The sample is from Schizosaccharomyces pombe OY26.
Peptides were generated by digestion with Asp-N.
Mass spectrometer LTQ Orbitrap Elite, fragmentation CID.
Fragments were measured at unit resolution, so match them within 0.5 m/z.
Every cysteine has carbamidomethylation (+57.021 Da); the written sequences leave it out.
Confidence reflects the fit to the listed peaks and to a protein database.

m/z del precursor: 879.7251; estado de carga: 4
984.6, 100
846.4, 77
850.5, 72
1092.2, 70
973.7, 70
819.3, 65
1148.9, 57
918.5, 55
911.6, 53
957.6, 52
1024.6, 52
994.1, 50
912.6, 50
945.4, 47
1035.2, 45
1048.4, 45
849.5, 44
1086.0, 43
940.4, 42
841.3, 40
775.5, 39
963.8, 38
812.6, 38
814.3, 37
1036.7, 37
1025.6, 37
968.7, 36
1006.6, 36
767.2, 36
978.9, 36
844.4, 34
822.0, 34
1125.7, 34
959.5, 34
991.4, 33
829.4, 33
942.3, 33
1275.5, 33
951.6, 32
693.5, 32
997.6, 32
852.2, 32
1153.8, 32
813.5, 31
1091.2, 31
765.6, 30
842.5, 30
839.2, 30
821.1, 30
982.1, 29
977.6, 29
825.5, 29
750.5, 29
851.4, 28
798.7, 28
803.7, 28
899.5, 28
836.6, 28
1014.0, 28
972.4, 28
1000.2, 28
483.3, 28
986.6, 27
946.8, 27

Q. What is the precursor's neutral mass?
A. 3514.871 Da, obtained as 4 × (m/z − 1.00728).

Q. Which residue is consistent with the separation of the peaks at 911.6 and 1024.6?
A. Gap: 113.0 | Match: leucine or isoleucine (L/I) | Residue mass: 113.1

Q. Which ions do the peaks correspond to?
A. 693.5 y5 | 911.6 y7 +FA | 1024.6 y8 +L | 1153.8 y9 +E | 1148.9 y19++ | 750.5 b6 | 991.4 b8 +KL | 775.5 b13++ | 841.3 b14++ +M | 946.8 b16++ +LV | 997.6 b17++ +T | 1125.7 b19++ +QQ | 1006.6 y8-H2O | 836.6 y21-H2O+++ | 918.5 y15++ or b23+++ | 1048.4 y26+++ or b26+++ | 1025.6 y8 isotope

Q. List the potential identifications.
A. DEETFKKLTKNNTMLVTQQLELFARYLNK
Match probability: 90%
Lower-ranked matches: nothing close